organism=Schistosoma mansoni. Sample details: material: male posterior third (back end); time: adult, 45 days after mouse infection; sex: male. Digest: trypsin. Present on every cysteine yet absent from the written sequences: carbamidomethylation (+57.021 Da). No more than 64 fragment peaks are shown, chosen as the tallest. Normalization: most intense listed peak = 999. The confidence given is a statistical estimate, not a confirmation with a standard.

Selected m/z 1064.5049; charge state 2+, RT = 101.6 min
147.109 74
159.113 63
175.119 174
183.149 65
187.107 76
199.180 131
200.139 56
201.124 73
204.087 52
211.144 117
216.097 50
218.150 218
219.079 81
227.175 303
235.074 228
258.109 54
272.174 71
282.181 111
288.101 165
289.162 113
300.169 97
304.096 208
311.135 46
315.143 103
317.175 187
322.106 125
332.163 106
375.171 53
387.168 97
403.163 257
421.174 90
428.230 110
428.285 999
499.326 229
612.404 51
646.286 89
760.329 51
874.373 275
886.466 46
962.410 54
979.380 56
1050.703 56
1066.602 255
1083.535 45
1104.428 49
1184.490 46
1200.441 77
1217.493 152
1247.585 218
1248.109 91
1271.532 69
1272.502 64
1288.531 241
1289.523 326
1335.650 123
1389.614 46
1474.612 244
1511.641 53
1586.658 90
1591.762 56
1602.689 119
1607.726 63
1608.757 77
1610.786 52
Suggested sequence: LIIWQSVANNDNNNNENR
Conf.: high, 90%
Also possible: SM(ox)SVVSNASCTTNCLAPLAK via the M+1 peak, very low, 5%
More than one peptide fits the precursor and some of the fragments.
Chemical formula: C88H138N30O32; Theoretical neutral mass: 2127.0093 Da; Share of listed intensity explained: 25%; Bonds covered: 10 of 17; Precursor neutral mass: 2126.995 Da
Identified fragments, taking the likeliest candidate: 175.12 = y1 | 199.18 = a2 | 227.18 = b2 | 289.16 = y2 | 428.23 = IWQ internal | 646.29 = y5 | 760.33 = y6 | 874.37 = y7 | 1200.44 = y10-NH3 | 1217.49 = y10 | 1288.53 = y11 | 1474.61 = y13 | 1602.69 = y14